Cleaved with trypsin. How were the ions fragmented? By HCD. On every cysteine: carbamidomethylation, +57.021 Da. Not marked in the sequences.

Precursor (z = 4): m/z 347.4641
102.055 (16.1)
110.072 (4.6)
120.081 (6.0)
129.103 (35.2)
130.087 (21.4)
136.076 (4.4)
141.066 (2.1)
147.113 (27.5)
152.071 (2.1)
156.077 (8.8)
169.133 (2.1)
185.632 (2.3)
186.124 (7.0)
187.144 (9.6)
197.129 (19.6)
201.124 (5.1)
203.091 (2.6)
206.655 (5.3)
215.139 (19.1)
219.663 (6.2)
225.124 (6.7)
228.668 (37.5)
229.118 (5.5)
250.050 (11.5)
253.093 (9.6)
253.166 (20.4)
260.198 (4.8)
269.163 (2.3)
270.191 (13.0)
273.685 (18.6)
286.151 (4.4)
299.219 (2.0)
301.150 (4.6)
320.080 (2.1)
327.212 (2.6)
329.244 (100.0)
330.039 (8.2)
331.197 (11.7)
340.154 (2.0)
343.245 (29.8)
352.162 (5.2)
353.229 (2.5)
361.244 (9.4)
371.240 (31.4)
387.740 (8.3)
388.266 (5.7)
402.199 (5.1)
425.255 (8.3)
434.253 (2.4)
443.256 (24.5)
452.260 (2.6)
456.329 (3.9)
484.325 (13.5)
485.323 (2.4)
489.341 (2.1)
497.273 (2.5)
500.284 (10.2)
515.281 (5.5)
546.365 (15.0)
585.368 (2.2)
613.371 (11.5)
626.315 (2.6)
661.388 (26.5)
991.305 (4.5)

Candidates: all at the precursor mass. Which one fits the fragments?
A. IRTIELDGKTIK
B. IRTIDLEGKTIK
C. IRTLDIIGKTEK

A (IRTIELDGKTIK). Matching b and y ions: 16 for A, 12 for B and 7 for C.

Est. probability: 99%
Fragment ions: 102.055 immonium E | 129.103 y1-H2O | 130.087 y1-NH3 | 147.113 y1 | 186.124 b3 2+ | 187.144 int TI-CO | 197.129 int TI-H2O | 201.124 int LD-CO | 215.139 int TI | 229.118 int LD | 253.166 b2-NH3 | 260.198 y2 | 270.191 b2 | 273.685 y5 2+ | 301.150 int DGK | 331.197 y6 2+ | 343.245 a3 | 353.229 b3-H2O | 361.244 y3 | 371.240 b3 | 387.740 y7 2+ | 402.199 int DGKT | 425.255 y11 3+ | 443.256 y8-H2O 2+ | 452.260 y8 2+ | 456.329 a4 | 484.325 b4 | 489.341 y4 | 500.284 int RTIE | 546.365 y5 | 613.371 b5 | 661.388 y6